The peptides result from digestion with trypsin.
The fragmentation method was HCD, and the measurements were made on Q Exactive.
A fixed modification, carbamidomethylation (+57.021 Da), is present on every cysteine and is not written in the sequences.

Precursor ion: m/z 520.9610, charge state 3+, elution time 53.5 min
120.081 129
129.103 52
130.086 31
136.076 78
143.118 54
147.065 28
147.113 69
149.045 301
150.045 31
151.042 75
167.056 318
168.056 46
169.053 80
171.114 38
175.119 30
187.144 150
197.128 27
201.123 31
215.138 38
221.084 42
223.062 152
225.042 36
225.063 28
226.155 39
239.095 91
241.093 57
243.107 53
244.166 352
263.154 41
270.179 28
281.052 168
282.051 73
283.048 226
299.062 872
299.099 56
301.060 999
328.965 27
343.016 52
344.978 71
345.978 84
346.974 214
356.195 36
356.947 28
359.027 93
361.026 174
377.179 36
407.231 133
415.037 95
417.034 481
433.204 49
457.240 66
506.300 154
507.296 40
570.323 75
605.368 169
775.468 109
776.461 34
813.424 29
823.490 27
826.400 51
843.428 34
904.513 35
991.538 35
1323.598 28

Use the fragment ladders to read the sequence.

The precursor's neutral mass is 1559.861 Da, given m/z 520.9610 and charge 3+.

Reading the y ions from the C-terminus, with water plus a proton (19.018) as the start:
y1 147.113: +128.095 = K
y2 244.166: +97.053 = P
y3 407.231: +163.065 = Y
y4 506.300: +99.069 = V
y5 605.368: +99.068 = V
y7 775.468: +170.100 = a gap that may be A + V, or G + L/I (this step gives no order)
y8 904.513: +129.045 = E
y9 991.538: +87.025 = S
MH+ exceeds the last y ion by 569.33, corresponding to a gap, left open

b ions read from the N-terminal end; the starting point is a proton (1.007):
b2 215.138: +214.131 = a gap that may be L/I + T (this step gives no order)
b4 457.240: +242.102 = a gap that may be N + Q (this step gives no order)
b5 570.323: +113.083 = L/I
b? 843.428: +273.105 = a gap that may be C(+57.02) + L/I, or S + W (this step gives no order)

Given the precursor mass, the b ion at 843.428 and the y ion at 775.468 break bonds that are 57.02 apart: G
Given the precursor mass, the b ion at 843.428 and the y ion at 605.368 break bonds that are 113.08 apart: L/I

Putting the steps together: {214.131}{242.102}LSEGLVVYPK. This is not a full sequence. Leu and Ile weigh the same, so both are written L.

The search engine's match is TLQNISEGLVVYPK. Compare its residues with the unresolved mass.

Gap 214.131 -> TL (214.132)
Gap 242.102 -> QN (242.102)
Whole peptide: calculated 1559.856 Da, measured 1559.861.

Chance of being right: 99%
Assigned peaks:
ion	m/z
y1-H2O	129.103
y1-NH3	130.086
Y immonium	136.076
y1	147.113
a2	187.144
b2-H2O	197.128
b2	215.138
y2-H2O	226.155
y2	244.166
int GLV	270.179
int LQN	356.195
y3	407.231
b4	457.240
y4	506.300
b5	570.323
y5	605.368
y7	775.468
b8-NH3	826.400
b8	843.428
y8	904.513
y9	991.538